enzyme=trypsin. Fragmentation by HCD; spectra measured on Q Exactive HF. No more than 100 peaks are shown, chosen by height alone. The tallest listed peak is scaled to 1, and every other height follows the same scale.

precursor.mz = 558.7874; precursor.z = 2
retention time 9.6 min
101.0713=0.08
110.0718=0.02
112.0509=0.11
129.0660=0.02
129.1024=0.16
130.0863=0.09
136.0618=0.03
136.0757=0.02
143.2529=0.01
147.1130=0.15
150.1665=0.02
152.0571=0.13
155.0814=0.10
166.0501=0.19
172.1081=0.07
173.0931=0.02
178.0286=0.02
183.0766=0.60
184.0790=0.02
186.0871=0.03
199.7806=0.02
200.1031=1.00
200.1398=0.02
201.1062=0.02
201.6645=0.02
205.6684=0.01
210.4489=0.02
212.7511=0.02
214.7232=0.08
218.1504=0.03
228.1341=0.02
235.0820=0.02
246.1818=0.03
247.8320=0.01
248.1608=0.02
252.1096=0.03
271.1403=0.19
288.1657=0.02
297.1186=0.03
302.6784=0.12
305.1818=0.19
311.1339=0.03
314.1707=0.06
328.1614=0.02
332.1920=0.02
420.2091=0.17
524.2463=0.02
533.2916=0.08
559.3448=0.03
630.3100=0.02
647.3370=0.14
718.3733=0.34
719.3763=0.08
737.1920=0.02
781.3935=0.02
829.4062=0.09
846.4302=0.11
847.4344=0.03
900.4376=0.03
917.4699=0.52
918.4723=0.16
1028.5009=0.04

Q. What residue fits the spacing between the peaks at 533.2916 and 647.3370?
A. The spacing of 114.0454 matches asparagine (N), whose residue mass is 114.0429.

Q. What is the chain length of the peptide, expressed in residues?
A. 11 amino acid residues.

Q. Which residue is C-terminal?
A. K = lysine.

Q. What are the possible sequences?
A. AQAQANLDSAK
Certainty: 0.99

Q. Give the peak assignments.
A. 101.07: imm(Q); 129.10: y1-H2O; 130.09: y1-NH3; 147.11: y1; 172.11: a2; 183.08: b2-NH3; 184.08: b2-NH3 isotope; 186.09: int. AN; 200.10: b2; 200.14: y2-H2O; 201.11: b2 isotope; 218.15: y2; 228.13: int. NL; 271.14: b3; 305.18: y3; 328.16: int. QAQ; 420.21: y4; 533.29: y5; 630.31: y6-NH3; 647.34: y6; 718.37: y7; 719.38: y7 isotope; 829.41: y8-NH3; 846.43: y8; 847.43: y8 isotope; 900.44: y9-NH3; 917.47: y9; 918.47: y9 isotope; 1028.50: y10-NH3